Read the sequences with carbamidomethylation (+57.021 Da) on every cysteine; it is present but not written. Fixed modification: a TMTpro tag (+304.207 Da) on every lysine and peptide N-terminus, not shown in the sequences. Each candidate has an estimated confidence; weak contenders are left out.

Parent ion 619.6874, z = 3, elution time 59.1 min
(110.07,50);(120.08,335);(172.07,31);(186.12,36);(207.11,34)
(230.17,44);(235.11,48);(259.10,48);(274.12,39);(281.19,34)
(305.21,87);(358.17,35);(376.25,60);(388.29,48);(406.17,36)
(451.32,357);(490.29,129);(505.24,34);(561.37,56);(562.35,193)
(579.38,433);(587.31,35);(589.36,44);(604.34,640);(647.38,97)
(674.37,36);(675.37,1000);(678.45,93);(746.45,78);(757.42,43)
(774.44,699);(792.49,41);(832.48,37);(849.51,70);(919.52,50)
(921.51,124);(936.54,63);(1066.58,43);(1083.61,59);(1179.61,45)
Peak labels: 451.32 [y1] | 579.38 [y2] | 678.45 [y3] | 792.49 [y4] | 849.51 [y5] | 936.54 [y6] | 1083.61 [y7] | 376.25 [b1] | 490.29 [b2] | 604.34 [b3] | 675.37 [b4] | 774.44 [b5] | 921.51 [b6] | 1179.61 [b9] | 561.37 [y2-H2O] | 562.35 [y2-NH3] | 832.48 [y5-NH3] | 919.52 [y6-NH3] | 1066.58 [y7-NH3] | 587.31 [b3-NH3] | 757.42 [b5-NH3] | 647.38 [a4] | 746.45 [a5] | 172.07 [int GN] | 207.11 [int FS-CO] | 235.11 [int FS] | 259.10 [int SGN] | 358.17 [int SGNV] | 406.17 [int FSGN] | 120.08 [imm F] | 305.21 [cleaved tag]
Peptide: ANNAVFSGNVQK
Conf.: near certain
Chemical formula: C69[13C]14H135N19[15N]4O24; Calculated mass: 1856.0401 Da; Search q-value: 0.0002; Precursor neutral mass: 1856.040 Da; Order taken from the database: none

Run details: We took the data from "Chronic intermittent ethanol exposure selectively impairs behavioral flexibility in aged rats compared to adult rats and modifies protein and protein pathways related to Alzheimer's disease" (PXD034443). Sample from Rattus norvegicus. Sample conditions: material: hippocampus; time: young adult (8 weeks old at start); tmt mix: ethanol gavage and water gavage rats; fraction: 9. The digestion used trypsin. What were the spectra measured on? Q Exactive HF.